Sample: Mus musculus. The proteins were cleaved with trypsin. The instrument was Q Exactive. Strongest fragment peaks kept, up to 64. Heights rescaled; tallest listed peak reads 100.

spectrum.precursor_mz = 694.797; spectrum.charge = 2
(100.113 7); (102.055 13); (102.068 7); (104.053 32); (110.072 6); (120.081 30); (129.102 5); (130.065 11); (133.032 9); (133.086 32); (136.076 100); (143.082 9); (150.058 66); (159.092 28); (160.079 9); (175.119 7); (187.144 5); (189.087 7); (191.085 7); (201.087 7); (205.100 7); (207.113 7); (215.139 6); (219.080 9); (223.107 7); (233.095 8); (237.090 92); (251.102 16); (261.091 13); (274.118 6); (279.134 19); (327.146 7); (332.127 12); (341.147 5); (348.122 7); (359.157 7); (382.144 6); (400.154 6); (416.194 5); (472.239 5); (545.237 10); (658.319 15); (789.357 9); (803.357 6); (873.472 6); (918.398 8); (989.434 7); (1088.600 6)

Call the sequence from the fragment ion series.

The neutral mass of the precursor (m/z 694.797, 2+) is 1387.579 Da.

Series: y; read from: C-terminus; start: water plus a proton (19.018):
y1 150.058: +131.040 = M
y2 237.090: +87.032 = S
y3 400.154: +163.064 = Y
From the final y ion to the full peptide (MH+): 988.43 = a gap that this step does not resolve

b-ion ladder, read starting at the N-terminus, from a single proton (1.007):
b2 274.118: +273.111 = possibly S + W
b4 416.194: +142.076 = tentatively A + A
b5 545.237: +129.043 = E
b6 658.319: +113.082 = L/I
b7 789.357: +131.038 = M
b8 918.398: +129.041 = E
b9 989.434: +71.036 = A
Last b ion to MH+ minus water: 381.14 = a gap that this step does not resolve

So far the sequence reads {273.111}{142.076}ELMEAYSM, with masses in place of the unread parts. Read L as L or I.

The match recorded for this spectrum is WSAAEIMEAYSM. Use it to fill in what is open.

Gap 273.111 -> WS (273.111)
Gap 142.076 -> AA (142.074)
The whole peptide comes to 1387.579 Da, against 1387.579 measured.

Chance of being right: 99%
Peak annotations:
m/z 150.058: y1
m/z 237.090: y2
m/z 400.154: y3
m/z 274.118: b2
m/z 416.194: b4
m/z 545.237: b5
m/z 658.319: b6
m/z 789.357: b7
m/z 918.398: b8
m/z 989.434: b9
m/z 219.080: y2-H2O
m/z 382.144: y3-H2O
m/z 327.146: b3-H2O
m/z 143.082: int. AA
m/z 201.087: int. AE
m/z 223.107: int. YS-CO
m/z 233.095: int. ME-CO
m/z 251.102: int. YS
m/z 261.091: int. ME
m/z 332.127: int. MEA
m/z 359.157: int. SAAE
m/z 102.055: E immonium
m/z 104.053: M immonium
m/z 136.076: Y immonium
m/z 159.092: W immonium